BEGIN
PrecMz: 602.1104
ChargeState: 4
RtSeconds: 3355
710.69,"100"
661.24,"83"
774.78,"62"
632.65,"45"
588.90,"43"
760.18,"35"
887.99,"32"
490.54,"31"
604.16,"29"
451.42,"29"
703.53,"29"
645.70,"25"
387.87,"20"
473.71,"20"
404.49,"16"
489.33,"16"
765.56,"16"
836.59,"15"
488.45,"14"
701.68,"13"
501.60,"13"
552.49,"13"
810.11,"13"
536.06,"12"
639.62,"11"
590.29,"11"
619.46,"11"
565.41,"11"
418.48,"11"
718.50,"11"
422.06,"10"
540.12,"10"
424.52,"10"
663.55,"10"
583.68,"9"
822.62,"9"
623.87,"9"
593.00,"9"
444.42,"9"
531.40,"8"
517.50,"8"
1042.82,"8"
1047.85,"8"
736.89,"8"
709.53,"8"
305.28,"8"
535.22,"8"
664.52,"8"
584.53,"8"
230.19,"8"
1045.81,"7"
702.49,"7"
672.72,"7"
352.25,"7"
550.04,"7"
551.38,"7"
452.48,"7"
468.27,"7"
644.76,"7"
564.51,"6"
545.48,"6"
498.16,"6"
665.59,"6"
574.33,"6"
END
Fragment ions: 488.45 = y4, 545.48 = y5 +G, 836.59 = y8 +PPP, 632.65 = y12 2+, 661.24 = y13 2+ +G, 710.69 = y14 2+ +V, 760.18 = y15 2+ +V, 404.49 = b1 +(tmtpro)-V, 517.50 = b2 +L, 703.53 = b4 +AD, 774.78 = b5 +A, 887.99 = b6 +L
First choice: (tmtpro)-VLADALVVGPSSRPPPGLSLR - high
Modified residues: a TMTpro tag on the N-terminus
Formula: C102[13C]7H186N28[15N]2O30
Monoisotopic mass: 2404.4127 Da
Error: -0.1 ppm
Matched intensity: 42%
Cleavages seen: 11 of 20
Protein: Prostaglandin F2 receptor negative regulator (Ptgfrn, Q9WV91)
Species: Mus musculus
Neutral mass: 2404.412 Da
Residues the ladder does not order: A3-D4, P10-R13, L18-R21

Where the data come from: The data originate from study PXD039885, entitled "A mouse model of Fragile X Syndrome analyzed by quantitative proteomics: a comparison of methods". organism=Mus musculus. Sample conditions: material: cerebellum; tmt mix: wild type and Fmr1 knockout. Proteins were cut into peptides with trypsin. Which instrument and fragmentation? Orbitrap Eclipse and HCD. Expect fragment mass errors of up to 0.5 m/z.